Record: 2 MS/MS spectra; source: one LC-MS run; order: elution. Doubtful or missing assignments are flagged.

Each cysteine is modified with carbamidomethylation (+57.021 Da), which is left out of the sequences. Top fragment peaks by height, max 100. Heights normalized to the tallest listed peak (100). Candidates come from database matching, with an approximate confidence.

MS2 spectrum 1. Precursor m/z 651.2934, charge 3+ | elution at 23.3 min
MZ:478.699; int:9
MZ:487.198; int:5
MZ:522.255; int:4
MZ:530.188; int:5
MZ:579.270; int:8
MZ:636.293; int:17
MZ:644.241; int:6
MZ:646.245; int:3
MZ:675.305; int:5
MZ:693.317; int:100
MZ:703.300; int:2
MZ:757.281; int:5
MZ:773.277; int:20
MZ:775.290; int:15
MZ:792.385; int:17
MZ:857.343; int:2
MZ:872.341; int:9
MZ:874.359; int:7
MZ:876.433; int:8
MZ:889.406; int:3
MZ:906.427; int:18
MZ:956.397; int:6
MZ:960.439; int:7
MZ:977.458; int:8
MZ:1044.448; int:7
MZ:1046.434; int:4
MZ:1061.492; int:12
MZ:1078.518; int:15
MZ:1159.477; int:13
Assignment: MVGENN[+0.9840]EVTANVGGGSSSNK (prob. 55%); MVGEN[+0.9840]NEVTANVGGGSSSNK (prob. 40%)
Fragment assignments (first sequence): y5 = 522.255, y6 = 579.270, y7 = 636.293, b6 = 646.245, y8-18 = 675.305, y8 = 693.317, b7-18 = 757.281, b7 = 775.290, y9 = 792.385, b8-17 = 857.343, b8 = 874.359, y10-17 = 889.406, y10 = 906.427, y11-17 = 960.439, y11 = 977.458, b10 = 1046.434, y12-17 = 1061.492, y12 = 1078.518

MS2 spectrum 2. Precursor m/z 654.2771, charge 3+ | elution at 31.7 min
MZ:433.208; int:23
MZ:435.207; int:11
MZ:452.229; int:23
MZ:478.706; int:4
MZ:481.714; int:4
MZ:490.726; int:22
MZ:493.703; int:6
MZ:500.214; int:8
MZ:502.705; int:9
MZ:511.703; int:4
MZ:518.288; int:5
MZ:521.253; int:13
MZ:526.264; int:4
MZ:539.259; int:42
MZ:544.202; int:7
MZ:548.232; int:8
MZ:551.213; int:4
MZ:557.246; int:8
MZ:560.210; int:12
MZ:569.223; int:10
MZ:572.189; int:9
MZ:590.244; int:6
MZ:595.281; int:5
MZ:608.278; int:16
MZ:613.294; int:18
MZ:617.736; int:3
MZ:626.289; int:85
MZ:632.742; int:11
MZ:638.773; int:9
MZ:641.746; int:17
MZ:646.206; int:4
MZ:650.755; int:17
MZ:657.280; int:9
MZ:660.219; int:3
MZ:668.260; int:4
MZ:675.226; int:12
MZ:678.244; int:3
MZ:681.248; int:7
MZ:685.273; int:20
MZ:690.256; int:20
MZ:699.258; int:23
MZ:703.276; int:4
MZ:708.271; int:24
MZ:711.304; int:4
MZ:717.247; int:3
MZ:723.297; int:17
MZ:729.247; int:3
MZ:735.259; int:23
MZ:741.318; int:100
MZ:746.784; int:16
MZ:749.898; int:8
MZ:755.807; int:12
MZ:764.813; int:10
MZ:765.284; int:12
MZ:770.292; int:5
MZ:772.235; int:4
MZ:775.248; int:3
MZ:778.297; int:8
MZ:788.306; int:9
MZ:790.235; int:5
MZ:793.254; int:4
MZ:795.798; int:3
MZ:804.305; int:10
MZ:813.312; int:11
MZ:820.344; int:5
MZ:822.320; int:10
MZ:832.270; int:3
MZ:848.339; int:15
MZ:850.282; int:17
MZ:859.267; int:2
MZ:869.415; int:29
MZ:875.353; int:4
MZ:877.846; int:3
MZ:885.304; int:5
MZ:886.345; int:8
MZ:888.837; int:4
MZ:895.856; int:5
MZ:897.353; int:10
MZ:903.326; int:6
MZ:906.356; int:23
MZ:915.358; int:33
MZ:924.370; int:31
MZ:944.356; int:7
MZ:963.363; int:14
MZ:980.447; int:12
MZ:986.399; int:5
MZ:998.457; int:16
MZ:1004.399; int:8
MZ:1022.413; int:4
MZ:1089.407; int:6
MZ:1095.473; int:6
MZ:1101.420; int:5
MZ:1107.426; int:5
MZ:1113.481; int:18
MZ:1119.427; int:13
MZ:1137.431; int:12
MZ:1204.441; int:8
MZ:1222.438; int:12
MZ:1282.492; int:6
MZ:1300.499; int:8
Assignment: IGFDLDYDEKDSSYNR + an aluminium ion in place of three protons (+23.958 Da) (site open) (prob. 90%)
Fragment assignments: b4 = 433.208, y7^2 = 435.207, y3 = 452.229, y8-18^2 = 502.705, y8^2 = 511.703, y4-18 = 521.253, y4 = 539.259, y9-18^2 = 560.210, y9^2 = 569.223, y5-18 = 608.278, y5 = 626.289, y10-18^2 = 641.746, y10^2 = 650.755, b11^2 = 668.260, y11-18^2 = 699.258, b12-17^2 = 703.276, y11^2 = 708.271, y6-18 = 723.297, y6 = 741.318, b13-17^2 = 746.784, y12-18^2 = 755.807, y12^2 = 764.813, y13-18^2 = 813.312, y13^2 = 822.320, y7 = 869.415, y14^2 = 895.856, y15-18^2 = 915.358, y15^2 = 924.370, y8-18 = 1004.399, y8 = 1022.413, y9-18 = 1119.427, y9 = 1137.431, y10-18 = 1282.492, y10 = 1300.499

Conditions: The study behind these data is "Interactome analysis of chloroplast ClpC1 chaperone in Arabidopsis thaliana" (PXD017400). The biological material was derived from Arabidopsis thaliana. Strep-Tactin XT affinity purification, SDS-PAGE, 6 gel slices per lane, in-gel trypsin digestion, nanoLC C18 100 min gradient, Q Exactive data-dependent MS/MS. Recorded for this sample: material: rosette leaf, StrepTactin affinity eluate. Cleavage enzyme: trypsin. Instrument | Q Exactive.